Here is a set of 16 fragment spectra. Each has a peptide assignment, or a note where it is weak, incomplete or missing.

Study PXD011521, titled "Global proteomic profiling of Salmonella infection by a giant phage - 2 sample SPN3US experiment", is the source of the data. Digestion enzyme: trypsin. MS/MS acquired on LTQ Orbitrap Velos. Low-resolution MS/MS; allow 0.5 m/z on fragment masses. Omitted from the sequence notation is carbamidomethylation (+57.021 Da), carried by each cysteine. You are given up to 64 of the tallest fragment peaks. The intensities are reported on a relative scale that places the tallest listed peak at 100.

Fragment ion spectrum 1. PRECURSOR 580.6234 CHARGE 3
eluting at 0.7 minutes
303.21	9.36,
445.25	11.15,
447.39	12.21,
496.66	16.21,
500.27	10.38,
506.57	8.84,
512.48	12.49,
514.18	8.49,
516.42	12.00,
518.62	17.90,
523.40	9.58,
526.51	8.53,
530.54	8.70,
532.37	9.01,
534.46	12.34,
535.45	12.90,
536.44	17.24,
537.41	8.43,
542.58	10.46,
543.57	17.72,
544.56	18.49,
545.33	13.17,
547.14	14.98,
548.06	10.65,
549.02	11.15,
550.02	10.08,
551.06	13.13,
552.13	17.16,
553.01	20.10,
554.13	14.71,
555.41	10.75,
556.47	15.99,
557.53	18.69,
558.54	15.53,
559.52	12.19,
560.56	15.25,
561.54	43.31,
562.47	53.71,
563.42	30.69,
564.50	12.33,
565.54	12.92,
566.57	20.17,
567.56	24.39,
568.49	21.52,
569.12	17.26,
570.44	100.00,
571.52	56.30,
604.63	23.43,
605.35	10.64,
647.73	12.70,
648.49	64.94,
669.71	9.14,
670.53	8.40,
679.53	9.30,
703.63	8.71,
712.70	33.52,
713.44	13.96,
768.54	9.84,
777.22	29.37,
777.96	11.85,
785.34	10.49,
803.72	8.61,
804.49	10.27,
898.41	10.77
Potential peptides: {"ADEESSQ[Deamidated]VHAQGLVIR": 0.60, "ADEESSQVHAQGLVIR selected as M+1": 0.20, "ADEESSQVHAQ[Deamidated]GLVIR": 0.15}
Annotation (top candidate): y4+ = 500.27; y5+ = 557.53; y8++ = 447.39; y10++ = 561.54; y12++ = 648.49; y13++ = 712.70; b4+ = 445.25; b5-H2O+ = 514.18

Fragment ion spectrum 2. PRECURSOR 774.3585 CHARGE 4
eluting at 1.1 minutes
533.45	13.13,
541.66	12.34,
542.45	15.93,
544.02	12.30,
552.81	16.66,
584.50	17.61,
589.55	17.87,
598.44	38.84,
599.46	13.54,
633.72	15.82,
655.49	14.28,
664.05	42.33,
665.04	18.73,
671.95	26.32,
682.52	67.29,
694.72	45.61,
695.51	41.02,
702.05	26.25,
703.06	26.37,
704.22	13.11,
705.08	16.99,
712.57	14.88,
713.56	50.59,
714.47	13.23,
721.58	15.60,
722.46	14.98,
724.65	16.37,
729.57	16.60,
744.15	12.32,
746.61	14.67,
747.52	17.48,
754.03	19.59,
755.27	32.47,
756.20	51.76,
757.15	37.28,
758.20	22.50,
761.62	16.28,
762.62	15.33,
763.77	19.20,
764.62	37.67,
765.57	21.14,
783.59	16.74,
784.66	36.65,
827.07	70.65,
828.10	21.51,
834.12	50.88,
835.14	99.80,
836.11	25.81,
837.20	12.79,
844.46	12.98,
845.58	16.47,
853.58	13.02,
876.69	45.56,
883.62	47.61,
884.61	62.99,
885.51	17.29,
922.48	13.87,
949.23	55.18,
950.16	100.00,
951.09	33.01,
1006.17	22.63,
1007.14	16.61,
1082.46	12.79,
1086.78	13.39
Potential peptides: {"AEQHAANLSCIM[Oxidation]VTYPSTHGVYEETIR selected as M+1": 0.15, "AEQ[Deamidated]HAANLSCIM[Oxidation]VTYPSTHGVYEETIR": 0.05, "AEQHAAN[Deamidated]LSCIM[Oxidation]VTYPSTHGVYEETIR": 0.05}
Annotation (top candidate): y14++ = 827.07; y15++ = 876.69; y16++ = 950.16; y18++ = 1086.78; b9+ = 922.48; b10+ = 1082.46; b11++ = 598.44; b12++ = 671.95; b13++ = 721.58; b15++ = 853.58

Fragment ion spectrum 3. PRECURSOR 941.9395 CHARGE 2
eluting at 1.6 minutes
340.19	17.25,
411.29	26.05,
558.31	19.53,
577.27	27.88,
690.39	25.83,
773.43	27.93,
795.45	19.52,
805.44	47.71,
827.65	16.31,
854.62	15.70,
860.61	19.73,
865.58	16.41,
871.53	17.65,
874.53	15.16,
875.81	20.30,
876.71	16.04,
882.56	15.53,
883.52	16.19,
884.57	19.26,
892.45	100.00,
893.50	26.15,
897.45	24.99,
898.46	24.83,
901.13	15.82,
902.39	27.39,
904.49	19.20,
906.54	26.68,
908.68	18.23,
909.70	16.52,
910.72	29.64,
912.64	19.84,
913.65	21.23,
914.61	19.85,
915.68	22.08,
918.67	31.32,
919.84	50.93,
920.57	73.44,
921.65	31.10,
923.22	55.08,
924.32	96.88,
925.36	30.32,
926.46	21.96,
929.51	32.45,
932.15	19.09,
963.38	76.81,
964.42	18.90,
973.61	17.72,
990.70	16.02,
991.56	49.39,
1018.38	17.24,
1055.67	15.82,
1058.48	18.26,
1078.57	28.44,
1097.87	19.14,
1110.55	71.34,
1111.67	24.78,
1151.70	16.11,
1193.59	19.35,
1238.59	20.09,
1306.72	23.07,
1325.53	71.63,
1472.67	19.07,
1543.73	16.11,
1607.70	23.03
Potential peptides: {"[Delta:H(2)C(2)]-ELAAFSQFASDLDDATR": 0.90}
Bond coverage: 11 of 16
Annotation: y5+ = 577.27; y6+ = 690.39; y7+ = 805.44; y8+ = 892.45; y9+ = 963.38; y10+ = 1110.55; y11+ = 1238.59; y12+ = 1325.53; y13+ = 1472.67; y14+ = 1543.73; b3+ = 340.19; b4+ = 411.29; b5+ = 558.31; b7+ = 773.43; b8+ = 920.57; b9+ = 991.56; b10+ = 1078.57; b11+ = 1193.59; b12+ = 1306.72; b15+ = 1607.70; b8-H2O+ = 902.39; b9-H2O+ = 973.61; y8+ isotope = 893.50; b8+ isotope = 921.65; y9+ isotope = 964.42; y10+ isotope = 1111.67

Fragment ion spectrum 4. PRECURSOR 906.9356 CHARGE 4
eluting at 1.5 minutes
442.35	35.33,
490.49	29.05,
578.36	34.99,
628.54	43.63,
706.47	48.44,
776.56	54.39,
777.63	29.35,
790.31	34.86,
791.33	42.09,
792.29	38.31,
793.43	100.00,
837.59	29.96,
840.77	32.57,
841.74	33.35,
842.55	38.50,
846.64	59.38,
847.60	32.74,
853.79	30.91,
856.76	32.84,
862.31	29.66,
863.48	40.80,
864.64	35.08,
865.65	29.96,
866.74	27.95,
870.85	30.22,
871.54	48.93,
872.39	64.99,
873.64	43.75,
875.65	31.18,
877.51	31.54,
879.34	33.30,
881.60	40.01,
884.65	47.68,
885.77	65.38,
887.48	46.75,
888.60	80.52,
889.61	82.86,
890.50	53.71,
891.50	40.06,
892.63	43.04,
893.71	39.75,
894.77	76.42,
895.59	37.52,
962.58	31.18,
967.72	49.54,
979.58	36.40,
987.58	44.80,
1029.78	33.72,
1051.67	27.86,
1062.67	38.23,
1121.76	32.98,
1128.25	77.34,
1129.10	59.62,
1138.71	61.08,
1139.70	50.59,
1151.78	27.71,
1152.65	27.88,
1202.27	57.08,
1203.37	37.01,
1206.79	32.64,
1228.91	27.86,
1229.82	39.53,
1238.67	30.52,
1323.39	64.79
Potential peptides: {"LEPVVSVLQSDPEQFEQLKEDYAWSQQM[Oxidation]QR selected as M+1": 0.70, "LEPVVSVLQSDPEQFEQLKEDYAW[Oxidation]SQQMQR selected as M+1": 0.15}
Annotation (top candidate): y4+ = 578.36; y5+ = 706.47; y6+ = 793.43; y7+ = 979.58; y7++ = 490.49; y19++ = 1228.91; y23+++ = 967.72; b8+ = 837.59; b23++ = 1323.39

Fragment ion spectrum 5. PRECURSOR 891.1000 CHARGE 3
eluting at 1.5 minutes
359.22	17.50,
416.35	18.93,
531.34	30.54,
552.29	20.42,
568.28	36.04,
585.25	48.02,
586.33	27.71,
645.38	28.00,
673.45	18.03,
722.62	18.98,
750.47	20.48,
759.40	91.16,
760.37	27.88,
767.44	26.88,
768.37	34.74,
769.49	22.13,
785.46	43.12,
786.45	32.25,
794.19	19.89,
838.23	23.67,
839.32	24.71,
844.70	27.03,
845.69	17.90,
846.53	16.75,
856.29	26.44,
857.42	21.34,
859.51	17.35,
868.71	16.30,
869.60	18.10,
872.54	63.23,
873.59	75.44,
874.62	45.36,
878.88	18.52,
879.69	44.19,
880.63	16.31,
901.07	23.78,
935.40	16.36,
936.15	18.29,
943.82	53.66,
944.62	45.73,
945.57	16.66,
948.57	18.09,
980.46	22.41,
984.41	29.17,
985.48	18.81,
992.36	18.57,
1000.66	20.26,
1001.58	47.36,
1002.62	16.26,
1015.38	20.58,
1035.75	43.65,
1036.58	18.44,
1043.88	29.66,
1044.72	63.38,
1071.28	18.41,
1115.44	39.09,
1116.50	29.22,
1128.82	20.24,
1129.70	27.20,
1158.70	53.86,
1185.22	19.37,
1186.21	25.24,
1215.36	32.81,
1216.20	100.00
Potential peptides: {"NANDGISIAQTTEGALNEINNN[Deamidated]LQR": 0.50, "NANDGISIAQTTEGALNEINN[Deamidated]NLQR": 0.25, "NANDGISIAQTTEGALNEINNNLQ[Deamidated]R": 0.15, "NANDGISIAQTTEGALNEIN[Deamidated]NNLQR": 0.05}
Annotation (top candidate): y3+ = 416.35; y4+ = 531.34; y5+ = 645.38; y6+ = 759.40; y7+ = 872.54; y8+ = 1001.58; y9+ = 1115.44; y14++ = 794.19; y15++ = 844.70; y17++ = 943.82; y18++ = 1000.66; b6+ = 585.25; b8+ = 785.46; b15++ = 722.62; b21++ = 1071.28; b23++ = 1185.22; b6-NH3+ = 568.28; b8-H2O+ = 767.44; b8-NH3+ = 768.37; y6+ isotope = 760.37; b8-NH3+ isotope = 769.49; y8+ isotope = 1002.62; y9+ isotope = 1116.50

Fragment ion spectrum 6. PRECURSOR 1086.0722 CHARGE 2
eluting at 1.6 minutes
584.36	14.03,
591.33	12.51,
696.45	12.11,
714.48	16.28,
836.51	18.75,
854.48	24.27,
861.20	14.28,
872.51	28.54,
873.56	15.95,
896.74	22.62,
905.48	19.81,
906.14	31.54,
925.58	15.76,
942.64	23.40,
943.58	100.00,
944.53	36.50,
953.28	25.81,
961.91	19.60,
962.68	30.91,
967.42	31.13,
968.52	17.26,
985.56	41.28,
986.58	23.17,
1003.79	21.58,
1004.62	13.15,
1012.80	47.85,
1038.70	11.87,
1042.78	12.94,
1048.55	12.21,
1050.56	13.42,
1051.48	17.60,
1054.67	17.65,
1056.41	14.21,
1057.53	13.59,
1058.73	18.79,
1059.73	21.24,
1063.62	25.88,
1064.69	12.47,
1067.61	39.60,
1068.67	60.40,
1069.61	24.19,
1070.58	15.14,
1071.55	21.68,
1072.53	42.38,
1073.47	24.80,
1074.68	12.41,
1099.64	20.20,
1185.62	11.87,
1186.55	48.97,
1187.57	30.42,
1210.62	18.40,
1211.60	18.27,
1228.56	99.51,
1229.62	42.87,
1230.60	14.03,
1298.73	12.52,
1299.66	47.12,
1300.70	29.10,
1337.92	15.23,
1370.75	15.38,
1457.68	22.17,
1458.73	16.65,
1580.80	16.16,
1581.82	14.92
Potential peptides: {"IVDTLTASALNEPAALSAALTQ[Deamidated]": 0.90}
Bond coverage: 7 of 21
Annotation: y6+ = 591.33; y10+ = 943.58; y11+ = 1072.53; y12+ = 1186.55; y13+ = 1299.66; y14+ = 1370.75; y15+ = 1457.68; b7+ = 714.48; b9+ = 872.51; b10+ = 985.56; b11+ = 1099.64; b12+ = 1228.56; b16+ = 1580.80; b7-H2O+ = 696.45; b9-H2O+ = 854.48; b12-H2O+ = 1210.62; a11+ = 1071.55; b9+ isotope = 873.56; y10+ isotope = 944.53; b10+ isotope = 986.58; y11+ isotope = 1073.47; y12+ isotope = 1187.57; b12+ isotope = 1229.62; y13+ isotope = 1300.70; y15+ isotope = 1458.73; b16+ isotope = 1581.82

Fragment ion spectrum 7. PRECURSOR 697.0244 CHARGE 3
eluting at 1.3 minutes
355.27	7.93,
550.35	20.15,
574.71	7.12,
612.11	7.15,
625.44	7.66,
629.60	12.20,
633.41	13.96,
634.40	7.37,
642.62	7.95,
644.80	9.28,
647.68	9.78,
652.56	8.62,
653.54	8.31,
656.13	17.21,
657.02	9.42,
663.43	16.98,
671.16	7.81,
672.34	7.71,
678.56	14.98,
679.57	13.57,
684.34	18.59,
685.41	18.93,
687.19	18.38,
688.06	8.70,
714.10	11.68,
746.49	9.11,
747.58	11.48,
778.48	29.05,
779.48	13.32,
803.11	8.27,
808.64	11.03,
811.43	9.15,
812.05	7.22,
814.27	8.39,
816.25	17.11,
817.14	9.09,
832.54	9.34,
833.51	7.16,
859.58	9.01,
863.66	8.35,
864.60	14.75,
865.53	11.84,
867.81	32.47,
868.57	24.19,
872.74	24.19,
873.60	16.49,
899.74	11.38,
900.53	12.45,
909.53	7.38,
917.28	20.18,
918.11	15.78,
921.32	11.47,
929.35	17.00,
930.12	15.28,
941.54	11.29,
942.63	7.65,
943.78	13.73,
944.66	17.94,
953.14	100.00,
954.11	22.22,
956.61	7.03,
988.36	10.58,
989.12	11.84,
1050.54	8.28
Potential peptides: {"IAAVLQHVN[Deamidated]SNYDIDLFR": 0.45, "IAAVLQHVNSN[Deamidated]YDIDLFR": 0.30, "IAAVLQ[Deamidated]HVNSNYDIDLFR": 0.20}
Annotation (top candidate): y4+ = 550.35; y5+ = 663.43; y6+ = 778.48; y7+ = 941.54; y10++ = 629.60; y12++ = 747.58; y13++ = 811.43; y14++ = 867.81; y15+++ = 612.11; y16++ = 953.14; b4+ = 355.27; b8+ = 832.54; b11++ = 574.71; b13++ = 714.10; y6+ isotope = 779.48; y7+ isotope = 942.63

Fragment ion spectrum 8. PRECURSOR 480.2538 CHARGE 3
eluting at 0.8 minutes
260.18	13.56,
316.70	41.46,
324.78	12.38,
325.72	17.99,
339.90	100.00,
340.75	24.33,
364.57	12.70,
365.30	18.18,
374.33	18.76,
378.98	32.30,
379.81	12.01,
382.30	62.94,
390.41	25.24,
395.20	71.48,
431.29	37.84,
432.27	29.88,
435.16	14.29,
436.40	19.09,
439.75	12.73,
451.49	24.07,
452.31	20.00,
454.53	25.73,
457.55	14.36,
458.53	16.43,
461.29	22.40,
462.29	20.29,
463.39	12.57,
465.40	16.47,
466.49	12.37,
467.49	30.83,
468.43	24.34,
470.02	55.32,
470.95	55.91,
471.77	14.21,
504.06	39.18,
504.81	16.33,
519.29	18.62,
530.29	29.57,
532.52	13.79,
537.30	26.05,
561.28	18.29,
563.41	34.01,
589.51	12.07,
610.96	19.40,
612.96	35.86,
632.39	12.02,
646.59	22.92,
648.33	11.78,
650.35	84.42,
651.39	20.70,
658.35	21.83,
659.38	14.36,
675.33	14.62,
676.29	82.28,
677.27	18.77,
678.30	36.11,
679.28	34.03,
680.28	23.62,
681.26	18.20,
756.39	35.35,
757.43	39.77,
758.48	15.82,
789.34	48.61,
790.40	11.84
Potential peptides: {"HLNATIIN[Deamidated]EGDIK": 0.99}
Bond coverage: 6 of 12
Annotation: y2+ = 260.18; y4+ = 432.27; y5+ = 561.28; y6+ = 676.29; y7+ = 789.34; y7++ = 395.20; b5+ = 537.30; b6+ = 650.35; b6++ = 325.72; b7++ = 382.30; b8++ = 439.75; b9++ = 504.06; b5-H2O+ = 519.29; b6-H2O+ = 632.39; y6+ isotope = 677.27; y7+ isotope = 790.40

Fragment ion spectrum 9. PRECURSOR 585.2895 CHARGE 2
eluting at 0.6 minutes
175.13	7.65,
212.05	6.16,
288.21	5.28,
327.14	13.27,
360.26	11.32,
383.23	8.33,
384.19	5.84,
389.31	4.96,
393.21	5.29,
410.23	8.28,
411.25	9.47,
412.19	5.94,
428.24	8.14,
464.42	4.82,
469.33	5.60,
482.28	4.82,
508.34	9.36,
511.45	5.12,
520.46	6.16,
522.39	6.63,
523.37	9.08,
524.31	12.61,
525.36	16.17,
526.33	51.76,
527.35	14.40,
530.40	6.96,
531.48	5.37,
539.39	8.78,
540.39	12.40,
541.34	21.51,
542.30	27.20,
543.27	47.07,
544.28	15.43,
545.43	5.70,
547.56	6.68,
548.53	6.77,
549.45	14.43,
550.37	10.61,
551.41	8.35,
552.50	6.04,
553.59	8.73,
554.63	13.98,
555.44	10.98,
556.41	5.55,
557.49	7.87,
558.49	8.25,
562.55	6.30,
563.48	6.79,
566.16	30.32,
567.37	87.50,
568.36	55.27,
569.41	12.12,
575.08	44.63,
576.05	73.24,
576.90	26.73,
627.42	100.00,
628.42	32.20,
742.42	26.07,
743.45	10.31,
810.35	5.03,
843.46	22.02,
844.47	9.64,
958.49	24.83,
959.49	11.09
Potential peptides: {"[Delta:H(2)C(2)]-ANDTDPGLNVK": 0.80}
Annotation: y3+ = 360.26; y5+ = 530.40; y6+ = 627.42; y7+ = 742.42; y8+ = 843.46; y9+ = 958.49; b2+ = 212.05; b3+ = 327.14; b4+ = 428.24; b5+ = 543.27; b8+ = 810.35; b4-H2O+ = 410.23; b4-NH3+ = 411.25; p-H2O++ = 576.05; b5+ isotope = 544.28; y6+ isotope = 628.42; y7+ isotope = 743.45; y8+ isotope = 844.47; y9+ isotope = 959.49

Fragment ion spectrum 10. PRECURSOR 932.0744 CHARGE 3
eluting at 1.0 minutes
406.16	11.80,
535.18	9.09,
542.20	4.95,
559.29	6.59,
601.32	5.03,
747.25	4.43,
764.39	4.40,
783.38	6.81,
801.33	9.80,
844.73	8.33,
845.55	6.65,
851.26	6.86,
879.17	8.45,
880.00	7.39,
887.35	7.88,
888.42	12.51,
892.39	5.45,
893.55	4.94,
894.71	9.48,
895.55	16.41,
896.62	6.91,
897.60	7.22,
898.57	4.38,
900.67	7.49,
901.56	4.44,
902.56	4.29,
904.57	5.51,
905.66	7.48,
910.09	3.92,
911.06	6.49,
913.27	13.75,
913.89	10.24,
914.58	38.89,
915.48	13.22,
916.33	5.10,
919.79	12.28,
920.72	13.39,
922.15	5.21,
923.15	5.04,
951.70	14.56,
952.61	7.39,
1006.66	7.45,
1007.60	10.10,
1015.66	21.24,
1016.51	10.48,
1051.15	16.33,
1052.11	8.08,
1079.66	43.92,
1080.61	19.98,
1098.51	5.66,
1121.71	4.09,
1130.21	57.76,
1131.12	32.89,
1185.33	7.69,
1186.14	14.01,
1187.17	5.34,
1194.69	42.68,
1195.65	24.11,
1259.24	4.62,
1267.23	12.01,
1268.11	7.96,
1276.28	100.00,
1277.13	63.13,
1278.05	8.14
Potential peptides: {"NQYETGAQLTDEEIDAM[Oxidation]HQDELAR selected as M+1": 0.70, "NQYETGAQLTDEEIDAM[Oxidation]HQ[Deamidated]DELAR": 0.15}
Annotation (top candidate): y10++ = 601.32; y14++ = 844.73; y15++ = 894.71; y16++ = 951.70; y18++ = 1051.15; y19++ = 1079.66; y20++ = 1130.21; y21++ = 1194.69; y22++ = 1276.28; b3+ = 406.16; b4+ = 535.18; b7+ = 764.39; b8+ = 892.39; y22-H2O++ = 1267.23; b7-NH3+ = 747.25; y17++ or y8+ = 1015.66

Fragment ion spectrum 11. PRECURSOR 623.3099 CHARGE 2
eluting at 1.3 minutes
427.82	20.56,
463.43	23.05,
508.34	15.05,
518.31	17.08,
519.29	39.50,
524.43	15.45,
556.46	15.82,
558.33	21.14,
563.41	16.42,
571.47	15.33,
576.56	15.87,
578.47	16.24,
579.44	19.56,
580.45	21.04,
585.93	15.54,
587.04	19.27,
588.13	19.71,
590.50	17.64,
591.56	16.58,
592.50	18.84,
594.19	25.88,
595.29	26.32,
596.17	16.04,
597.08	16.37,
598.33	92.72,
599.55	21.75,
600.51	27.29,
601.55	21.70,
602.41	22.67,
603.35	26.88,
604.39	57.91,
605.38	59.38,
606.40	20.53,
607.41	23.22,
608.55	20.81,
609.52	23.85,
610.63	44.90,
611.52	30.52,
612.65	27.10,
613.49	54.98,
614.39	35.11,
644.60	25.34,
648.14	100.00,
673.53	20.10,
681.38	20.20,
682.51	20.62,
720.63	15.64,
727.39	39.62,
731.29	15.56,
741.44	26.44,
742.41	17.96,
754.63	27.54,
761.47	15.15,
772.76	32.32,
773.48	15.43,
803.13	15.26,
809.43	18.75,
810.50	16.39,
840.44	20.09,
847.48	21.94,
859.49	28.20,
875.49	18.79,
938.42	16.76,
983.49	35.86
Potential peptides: {"SLGINIELE[Methyl]DE": 0.85}
Bond coverage: 6 of 10
Annotation: y4+ = 519.29; y5+ = 648.14; y6+ = 761.47; y7+ = 875.49; b6+ = 598.33; b7+ = 727.39; b8+ = 840.44; b9+ = 983.49

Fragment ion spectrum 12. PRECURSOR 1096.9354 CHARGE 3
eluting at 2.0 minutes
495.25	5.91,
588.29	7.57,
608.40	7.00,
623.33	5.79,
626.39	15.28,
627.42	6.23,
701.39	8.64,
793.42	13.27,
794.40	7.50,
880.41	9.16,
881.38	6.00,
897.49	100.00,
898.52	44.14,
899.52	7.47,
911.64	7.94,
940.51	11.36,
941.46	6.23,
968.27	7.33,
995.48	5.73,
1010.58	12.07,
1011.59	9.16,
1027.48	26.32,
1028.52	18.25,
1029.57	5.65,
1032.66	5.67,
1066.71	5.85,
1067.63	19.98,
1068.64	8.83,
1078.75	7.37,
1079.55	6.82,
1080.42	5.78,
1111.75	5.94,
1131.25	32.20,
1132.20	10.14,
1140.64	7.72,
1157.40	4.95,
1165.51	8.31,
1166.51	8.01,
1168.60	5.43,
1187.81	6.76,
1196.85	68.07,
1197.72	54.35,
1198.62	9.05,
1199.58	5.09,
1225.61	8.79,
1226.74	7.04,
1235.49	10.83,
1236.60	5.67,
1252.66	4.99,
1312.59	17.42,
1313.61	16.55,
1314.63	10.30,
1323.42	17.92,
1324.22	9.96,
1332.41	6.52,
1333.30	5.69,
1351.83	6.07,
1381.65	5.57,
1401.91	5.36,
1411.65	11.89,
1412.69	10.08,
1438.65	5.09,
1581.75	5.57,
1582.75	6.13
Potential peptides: {"IVTGVGVPQITAVSDAVE[Methyl]ALEGTGIPVIADGGIR": 0.20, "IVTGVGVPQITAVSDAVEALE[Methyl]GTGIPVIADGGIR": 0.10}
Annotation (top candidate): y6+ = 588.29; y7+ = 701.39; y9+ = 897.49; y10+ = 1010.58; y11+ = 1067.63; y12+ = 1168.60; y13+ = 1225.61; y21++ = 1027.48; y27++ = 1332.41; y28++ = 1381.65; b7+ = 626.39; b19++ = 911.64; b20++ = 968.27; b21++ = 1032.66; b23++ = 1111.75; b25++ = 1196.85; y9-NH3+ = 880.41; y27-H2O++ = 1323.42; b7-H2O+ = 608.40; b24-H2O++ = 1131.25; b25-H2O++ = 1187.81; b7+ isotope = 627.42; y9-NH3+ isotope = 881.38; y9+ isotope = 898.52; y10+ isotope = 1011.59; y11+ isotope = 1068.64; y13+ isotope = 1226.74

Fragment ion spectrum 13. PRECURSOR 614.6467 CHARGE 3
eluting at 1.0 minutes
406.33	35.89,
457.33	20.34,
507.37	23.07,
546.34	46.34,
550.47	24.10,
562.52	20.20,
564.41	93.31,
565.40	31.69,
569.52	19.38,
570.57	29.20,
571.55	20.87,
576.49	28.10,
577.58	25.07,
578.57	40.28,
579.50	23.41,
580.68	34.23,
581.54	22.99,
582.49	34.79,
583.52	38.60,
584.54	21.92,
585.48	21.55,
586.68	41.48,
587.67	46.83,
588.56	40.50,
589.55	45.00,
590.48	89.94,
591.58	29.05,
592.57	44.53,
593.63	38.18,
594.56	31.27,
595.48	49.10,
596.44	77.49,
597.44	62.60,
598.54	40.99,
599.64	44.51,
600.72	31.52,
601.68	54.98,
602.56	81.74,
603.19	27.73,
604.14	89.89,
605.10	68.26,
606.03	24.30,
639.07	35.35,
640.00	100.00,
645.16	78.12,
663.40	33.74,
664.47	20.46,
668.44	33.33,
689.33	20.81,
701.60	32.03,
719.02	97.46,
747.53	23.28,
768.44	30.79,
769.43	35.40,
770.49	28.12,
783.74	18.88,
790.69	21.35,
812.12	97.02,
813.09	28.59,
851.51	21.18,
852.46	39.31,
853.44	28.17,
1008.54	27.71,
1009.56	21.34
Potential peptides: {"KGYP[Oxidation]LAYVGDVVGTGSSR": 0.30}
Annotation: y4+ = 406.33; y5+ = 507.37; y6+ = 564.41; y7+ = 663.40; b11++ = 590.48; b12++ = 640.00; b13++ = 668.44; b14++ = 719.02; y15++ or b15++ = 747.53; y6+ isotope = 565.40

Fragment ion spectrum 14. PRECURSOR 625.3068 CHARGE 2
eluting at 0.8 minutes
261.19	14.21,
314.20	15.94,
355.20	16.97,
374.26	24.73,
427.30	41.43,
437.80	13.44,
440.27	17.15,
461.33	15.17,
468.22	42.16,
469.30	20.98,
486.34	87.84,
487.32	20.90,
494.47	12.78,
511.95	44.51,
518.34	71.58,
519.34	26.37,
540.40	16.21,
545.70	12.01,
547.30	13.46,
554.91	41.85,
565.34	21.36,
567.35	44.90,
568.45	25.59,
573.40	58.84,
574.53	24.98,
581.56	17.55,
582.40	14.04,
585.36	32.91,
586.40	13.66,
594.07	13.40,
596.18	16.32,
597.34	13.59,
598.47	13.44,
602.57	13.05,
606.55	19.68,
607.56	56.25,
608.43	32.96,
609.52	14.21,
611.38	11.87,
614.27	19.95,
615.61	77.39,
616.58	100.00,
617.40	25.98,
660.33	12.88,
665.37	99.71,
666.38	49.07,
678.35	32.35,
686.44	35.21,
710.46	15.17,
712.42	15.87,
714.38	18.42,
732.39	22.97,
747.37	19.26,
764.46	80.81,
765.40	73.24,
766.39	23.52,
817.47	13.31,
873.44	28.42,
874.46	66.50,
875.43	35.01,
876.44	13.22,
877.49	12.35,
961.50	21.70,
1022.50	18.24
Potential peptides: {"Q[Deamidated]GADIVFGSAQR": 0.95}
Bond coverage: 5 of 11
Annotation: y3+ = 374.26; y4+ = 461.33; y5+ = 518.34; y6+ = 665.37; y7+ = 764.46; b5+ = 486.34; b6+ = 585.36; b7+ = 732.39; b4-H2O+ = 355.20; b5-H2O+ = 468.22; b6-H2O+ = 567.35; b7-H2O+ = 714.38; p-H2O++ = 616.58; b5+ isotope = 487.32; y5+ isotope = 519.34; b6+ isotope = 586.40; y6+ isotope = 666.38

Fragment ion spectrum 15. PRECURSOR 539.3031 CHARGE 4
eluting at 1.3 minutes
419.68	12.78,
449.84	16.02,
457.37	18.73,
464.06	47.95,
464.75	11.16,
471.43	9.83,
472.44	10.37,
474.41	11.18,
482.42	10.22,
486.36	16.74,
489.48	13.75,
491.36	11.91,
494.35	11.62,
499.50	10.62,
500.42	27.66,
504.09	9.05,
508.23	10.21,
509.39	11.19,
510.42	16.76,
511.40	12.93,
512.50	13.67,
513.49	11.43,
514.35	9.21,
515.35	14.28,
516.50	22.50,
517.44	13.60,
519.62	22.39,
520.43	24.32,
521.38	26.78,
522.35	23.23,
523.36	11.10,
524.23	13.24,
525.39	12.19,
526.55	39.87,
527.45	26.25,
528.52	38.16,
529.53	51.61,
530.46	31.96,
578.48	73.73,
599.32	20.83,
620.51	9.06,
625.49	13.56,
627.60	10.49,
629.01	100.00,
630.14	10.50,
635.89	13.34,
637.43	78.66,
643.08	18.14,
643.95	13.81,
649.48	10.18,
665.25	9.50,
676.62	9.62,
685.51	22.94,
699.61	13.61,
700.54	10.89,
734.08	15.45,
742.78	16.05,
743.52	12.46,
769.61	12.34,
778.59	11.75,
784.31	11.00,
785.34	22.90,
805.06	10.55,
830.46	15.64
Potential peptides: {"LLDN[Deamidated]AAADLTAISGQKPLITK": 0.90}
Bond coverage: 7 of 20
Annotation: y4+ = 474.41; y6+ = 699.61; y11++ = 578.48; y12++ = 629.01; y13++ = 685.51; y15++ = 778.59; b5+ = 528.52; b6+ = 599.32; b8+ = 785.34; b4+ or y4-NH3+ = 457.37; b10++ or a5+ = 500.42

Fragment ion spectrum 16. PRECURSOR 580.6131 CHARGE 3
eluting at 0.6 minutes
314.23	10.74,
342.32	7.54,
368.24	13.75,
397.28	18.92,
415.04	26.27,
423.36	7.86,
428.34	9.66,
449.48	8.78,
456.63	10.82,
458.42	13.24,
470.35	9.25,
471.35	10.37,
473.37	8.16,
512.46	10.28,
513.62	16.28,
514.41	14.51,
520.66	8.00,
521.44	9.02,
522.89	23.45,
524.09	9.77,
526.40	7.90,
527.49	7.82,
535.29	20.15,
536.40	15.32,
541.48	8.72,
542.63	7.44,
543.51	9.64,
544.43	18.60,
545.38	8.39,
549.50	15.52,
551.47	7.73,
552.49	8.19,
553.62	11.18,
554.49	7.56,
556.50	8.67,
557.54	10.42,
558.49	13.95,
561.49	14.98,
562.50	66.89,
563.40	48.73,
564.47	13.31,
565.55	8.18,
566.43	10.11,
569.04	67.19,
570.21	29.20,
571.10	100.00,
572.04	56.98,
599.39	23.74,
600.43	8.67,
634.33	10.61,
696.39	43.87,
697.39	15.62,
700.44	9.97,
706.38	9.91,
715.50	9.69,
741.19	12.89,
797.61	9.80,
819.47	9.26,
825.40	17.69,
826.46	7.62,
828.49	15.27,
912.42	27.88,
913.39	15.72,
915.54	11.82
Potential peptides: {"LKDLETQSQ[Deamidated]DGTFEK": 0.98}
Bond coverage: 8 of 14
Annotation: y3+ = 423.36; y6+ = 696.39; y7+ = 825.40; y8+ = 912.42; y9++ = 520.66; y10++ = 571.10; b4+ = 470.35; b5+ = 599.39; b6+ = 700.44; b7+ = 828.49; b7++ = 415.04; b8+ = 915.54; b8++ = 458.42; b9++ = 522.89; b14++ = 797.61; y10-H2O++ = 562.50; b5+ isotope = 600.43; y6+ isotope = 697.39; y7+ isotope = 826.46; y8+ isotope = 913.39